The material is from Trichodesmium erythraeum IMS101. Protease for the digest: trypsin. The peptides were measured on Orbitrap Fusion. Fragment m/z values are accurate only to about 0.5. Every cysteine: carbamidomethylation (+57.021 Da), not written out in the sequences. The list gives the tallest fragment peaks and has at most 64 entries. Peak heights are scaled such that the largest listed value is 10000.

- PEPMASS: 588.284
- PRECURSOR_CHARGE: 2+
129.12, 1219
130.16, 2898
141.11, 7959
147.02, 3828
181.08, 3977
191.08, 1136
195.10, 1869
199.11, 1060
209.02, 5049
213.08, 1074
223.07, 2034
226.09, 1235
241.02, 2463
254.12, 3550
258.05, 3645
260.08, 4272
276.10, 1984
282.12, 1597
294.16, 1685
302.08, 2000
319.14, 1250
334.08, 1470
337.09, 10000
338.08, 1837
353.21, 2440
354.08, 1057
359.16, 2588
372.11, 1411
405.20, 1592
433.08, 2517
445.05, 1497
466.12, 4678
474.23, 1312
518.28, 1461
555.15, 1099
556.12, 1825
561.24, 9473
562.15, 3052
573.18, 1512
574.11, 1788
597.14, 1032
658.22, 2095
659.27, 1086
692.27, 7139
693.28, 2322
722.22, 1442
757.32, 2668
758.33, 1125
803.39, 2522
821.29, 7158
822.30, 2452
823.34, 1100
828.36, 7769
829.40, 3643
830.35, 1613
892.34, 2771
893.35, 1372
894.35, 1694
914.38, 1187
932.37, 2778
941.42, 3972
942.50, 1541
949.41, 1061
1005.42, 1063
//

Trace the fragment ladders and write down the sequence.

Precursor: m/z 588.284; charge: 2+; neutral mass: 1174.553 Da.

Beginning at water plus a proton (19.018), read the y ions from the C-terminus:
y1 147.02: +128.00 = K/Q
y2 260.08: +113.06 = L/I
y3 359.16: +99.08 = V
y4 474.23: +115.07 = D
y5 561.24: +87.01 = S
y6 692.27: +131.03 = M
y7 821.29: +129.02 = E
y8 949.41: +128.12 = K/Q
Final y -> MH+: 226.15 = possibly E + P, or L/I + L/I (order not shown)

Putting the steps together: [226.15](K/Q)EMSDVL(K/Q). This is not a full sequence. Mass does not tell L from I, so L stands for either.

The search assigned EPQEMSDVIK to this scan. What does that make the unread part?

The gap of 226.15 is EP, calculated 226.095.
Whole peptide: calculated 1174.554 Da, measured 1174.553.

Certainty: 99%
Matched peaks: 147.02 y1; 199.11 a2; 209.02 b2-H2O; 260.08 y2; 337.09 b3-H2O; 359.16 y3; 466.12 b4-H2O; 474.23 y4; 561.24 y5; 562.15 y5 isotope; 597.14 b5-H2O; 692.27 y6; 693.28 y6 isotope; 821.29 y7; 822.30 y7 isotope; 932.37 y8-NH3; 949.41 y8